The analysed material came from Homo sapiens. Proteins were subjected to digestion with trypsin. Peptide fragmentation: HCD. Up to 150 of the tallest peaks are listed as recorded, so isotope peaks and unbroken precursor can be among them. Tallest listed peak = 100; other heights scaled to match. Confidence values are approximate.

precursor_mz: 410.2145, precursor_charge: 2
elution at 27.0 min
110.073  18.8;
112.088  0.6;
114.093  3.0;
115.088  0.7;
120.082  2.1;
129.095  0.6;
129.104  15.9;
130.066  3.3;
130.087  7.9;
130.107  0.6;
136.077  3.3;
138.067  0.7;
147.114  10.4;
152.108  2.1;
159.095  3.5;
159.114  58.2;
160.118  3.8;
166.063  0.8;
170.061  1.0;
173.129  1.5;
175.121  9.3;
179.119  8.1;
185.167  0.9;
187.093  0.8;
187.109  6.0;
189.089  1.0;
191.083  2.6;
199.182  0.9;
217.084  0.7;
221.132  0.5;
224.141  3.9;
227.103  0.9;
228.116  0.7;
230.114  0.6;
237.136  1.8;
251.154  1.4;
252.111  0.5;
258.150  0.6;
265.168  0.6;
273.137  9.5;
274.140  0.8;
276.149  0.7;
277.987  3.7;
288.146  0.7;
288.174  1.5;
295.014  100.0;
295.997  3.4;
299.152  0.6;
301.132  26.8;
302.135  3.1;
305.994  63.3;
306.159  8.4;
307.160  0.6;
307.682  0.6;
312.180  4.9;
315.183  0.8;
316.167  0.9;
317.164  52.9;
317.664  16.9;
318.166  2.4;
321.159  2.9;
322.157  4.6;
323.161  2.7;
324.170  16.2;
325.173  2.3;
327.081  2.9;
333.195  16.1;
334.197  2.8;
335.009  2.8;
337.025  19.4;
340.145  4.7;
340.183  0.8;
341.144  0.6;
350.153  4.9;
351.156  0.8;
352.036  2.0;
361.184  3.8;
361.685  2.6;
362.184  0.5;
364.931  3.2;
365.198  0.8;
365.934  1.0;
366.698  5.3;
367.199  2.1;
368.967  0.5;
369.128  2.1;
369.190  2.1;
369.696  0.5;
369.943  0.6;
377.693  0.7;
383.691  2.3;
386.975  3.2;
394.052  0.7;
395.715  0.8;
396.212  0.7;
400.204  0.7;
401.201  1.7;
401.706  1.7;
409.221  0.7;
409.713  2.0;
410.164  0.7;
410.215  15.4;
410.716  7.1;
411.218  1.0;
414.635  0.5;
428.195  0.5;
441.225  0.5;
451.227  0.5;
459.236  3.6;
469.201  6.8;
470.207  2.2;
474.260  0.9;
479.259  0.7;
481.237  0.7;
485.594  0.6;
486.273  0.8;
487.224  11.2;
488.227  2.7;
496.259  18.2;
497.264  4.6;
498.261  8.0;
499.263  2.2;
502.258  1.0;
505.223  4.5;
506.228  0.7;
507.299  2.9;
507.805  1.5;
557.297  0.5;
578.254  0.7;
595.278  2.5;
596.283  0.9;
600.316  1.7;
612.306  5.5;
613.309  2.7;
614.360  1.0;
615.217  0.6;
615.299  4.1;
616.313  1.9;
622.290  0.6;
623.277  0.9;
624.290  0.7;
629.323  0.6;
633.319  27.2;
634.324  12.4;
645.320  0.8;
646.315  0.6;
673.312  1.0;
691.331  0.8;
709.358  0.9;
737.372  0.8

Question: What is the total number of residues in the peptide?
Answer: Peptide length = 6 residues.

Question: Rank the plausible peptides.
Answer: SVHYWK
Posterior probability: 98%

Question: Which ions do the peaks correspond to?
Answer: [(147.114, "y1"), (333.195, "y2"), (496.259, "y3"), (633.319, "y4"), (317.164, "y4^2+"), (366.698, "y5^2+"), (187.109, "b2"), (324.170, "b3"), (673.312, "b5"), (129.104, "y1-18"), (130.087, "y1-17"), (315.183, "y2-18"), (316.167, "y2-17"), (306.159, "b3-18"), (159.114, "a2"), (645.320, "a5"), (401.706, "precursor-17^2+"), (410.215, "precursor^2+"), (237.136, "VH internal"), (273.137, "HY-28 internal"), (301.132, "HY internal"), (322.157, "YW-28 internal"), (350.153, "YW internal"), (400.204, "VHY internal"), (110.073, "immonium H"), (136.077, "immonium Y"), (159.095, "immonium W"), (130.107, "y1-18 iso1"), (160.118, "a2 iso1"), (274.140, "HY-28 internal iso1"), (302.135, "HY internal iso1"), (307.160, "b3-18 iso1"), (317.664, "y4^2+ iso1"), (318.166, "y4^2+ iso2"), (325.173, "b3 iso1"), (334.197, "y2 iso1"), (351.156, "YW internal iso1"), (367.199, "y5^2+ iso1"), (410.716, "precursor^2+ iso1"), (411.218, "precursor^2+ iso2"), (497.264, "y3 iso1"), (634.324, "y4 iso1")]

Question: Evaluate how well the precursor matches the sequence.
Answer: The error is +8.4 ppm relative to the theoretical m/z of 410.2110.